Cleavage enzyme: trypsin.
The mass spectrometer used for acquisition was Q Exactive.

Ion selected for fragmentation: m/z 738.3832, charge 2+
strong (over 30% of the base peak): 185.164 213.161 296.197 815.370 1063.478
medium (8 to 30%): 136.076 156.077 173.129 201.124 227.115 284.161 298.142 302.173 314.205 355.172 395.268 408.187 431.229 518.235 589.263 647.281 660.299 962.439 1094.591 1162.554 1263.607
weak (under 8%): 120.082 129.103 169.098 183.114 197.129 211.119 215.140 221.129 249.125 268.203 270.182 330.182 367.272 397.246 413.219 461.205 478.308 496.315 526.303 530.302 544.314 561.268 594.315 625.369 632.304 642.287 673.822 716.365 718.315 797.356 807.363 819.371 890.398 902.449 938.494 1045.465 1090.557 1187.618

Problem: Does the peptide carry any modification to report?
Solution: Modifications to report: none.

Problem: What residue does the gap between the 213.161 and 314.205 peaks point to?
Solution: gap=101.044; residue=threonine (T); residue mass=101.048

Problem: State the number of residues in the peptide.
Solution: 14 residues in total.

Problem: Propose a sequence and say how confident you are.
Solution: VITVTFPAEYGAAH (0.99)

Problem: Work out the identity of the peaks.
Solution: immonium F = 120.082, immonium Y = 136.076, y1 = 156.077, internal PA = 169.098, internal TV-28 = 173.129, internal TV-18 = 183.114, a2 = 185.164, internal IT-18 = 197.129, internal TV = 201.124, b2 = 213.161, internal IT = 215.140, internal TF-28 = 221.129, y2 = 227.115, internal TF = 249.125, internal TVT-18 = 284.161, b3-18 = 296.197, internal PAE = 298.142, internal TVT = 302.173, b3 = 314.205, y4 = 355.172, b4-18 = 395.268, y8^2 = 408.187, internal PAEY = 461.205, b5-18 = 496.315, y5 = 518.235, internal PAEYGA = 589.263, y12^2 = 632.304, y6 = 647.281, y7 = 718.315, y8-18 = 797.356, y8 = 815.370, y9 = 962.439, y10-18 = 1045.465, y10 = 1063.478, y11 = 1162.554, y12 = 1263.607